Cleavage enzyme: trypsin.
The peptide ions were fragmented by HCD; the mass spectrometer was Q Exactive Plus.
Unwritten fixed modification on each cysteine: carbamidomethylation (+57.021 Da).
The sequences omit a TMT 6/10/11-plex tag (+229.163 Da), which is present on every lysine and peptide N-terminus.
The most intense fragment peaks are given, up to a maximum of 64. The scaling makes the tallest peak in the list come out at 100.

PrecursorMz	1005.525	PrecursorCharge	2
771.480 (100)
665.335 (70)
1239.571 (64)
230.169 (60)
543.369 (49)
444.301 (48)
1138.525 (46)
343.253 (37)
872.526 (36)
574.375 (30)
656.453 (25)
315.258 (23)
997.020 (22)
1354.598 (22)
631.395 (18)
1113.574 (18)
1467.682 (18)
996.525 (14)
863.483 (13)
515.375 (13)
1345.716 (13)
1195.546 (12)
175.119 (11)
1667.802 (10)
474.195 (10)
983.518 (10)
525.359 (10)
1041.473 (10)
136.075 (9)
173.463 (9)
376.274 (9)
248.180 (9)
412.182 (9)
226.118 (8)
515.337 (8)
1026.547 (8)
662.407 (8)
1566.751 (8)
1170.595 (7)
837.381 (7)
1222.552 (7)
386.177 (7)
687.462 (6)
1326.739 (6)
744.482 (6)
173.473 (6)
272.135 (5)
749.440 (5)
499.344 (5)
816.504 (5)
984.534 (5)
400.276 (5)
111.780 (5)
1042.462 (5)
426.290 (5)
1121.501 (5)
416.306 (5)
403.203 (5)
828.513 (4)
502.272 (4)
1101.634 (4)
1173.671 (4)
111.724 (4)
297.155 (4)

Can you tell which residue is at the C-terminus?
It is arginine (R).

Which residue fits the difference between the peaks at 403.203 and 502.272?
Observed difference: 99.069. Matching residue: valine (V). Residue mass: 99.068.

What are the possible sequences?
LTVIDTPGFGDYVNNR (very strong, 99%)

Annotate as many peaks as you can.
136.075 [imm. Y], 175.119 [y(1)], 230.169 [cleaved tag], 272.135 [y(2)-NH3], 315.258 [a(1)], 343.253 [b(1)], 386.177 [y(3)-NH3], 403.203 [y(3)], 416.306 [a(2)], 426.290 [b(2)-H2O], 444.301 [b(2)], 474.195 [PGFGD internal], 502.272 [y(4)], 515.375 [a(3)], 525.359 [b(3)-H2O], 543.369 [b(3)], 656.453 [b(4)], 665.335 [y(5)], 771.480 [b(5)], 837.381 [y(7)], 872.526 [b(6)], 996.525 [precursor-H2O²⁺], 997.020 [precursor-NH3²⁺], 1041.473 [y(9)], 1121.501 [y(10)-NH3], 1138.525 [y(10)], 1173.671 [b(9)], 1222.552 [y(11)-NH3], 1239.571 [y(11)], 1345.716 [b(11)], 1354.598 [y(12)], 1467.682 [y(13)], 1566.751 [y(14)], 1667.802 [y(15)]

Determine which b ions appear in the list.
b1, b2, b3, b4, b5, b6, b9 and b11.

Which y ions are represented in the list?
y1, y3, y4, y5, y7, y9, y10, y11, y12, y13, y14 and y15.

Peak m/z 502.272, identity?
You are looking at y(4) at m/z 502.272, which corresponds to the last 4 residues (VNNR), charge 1+.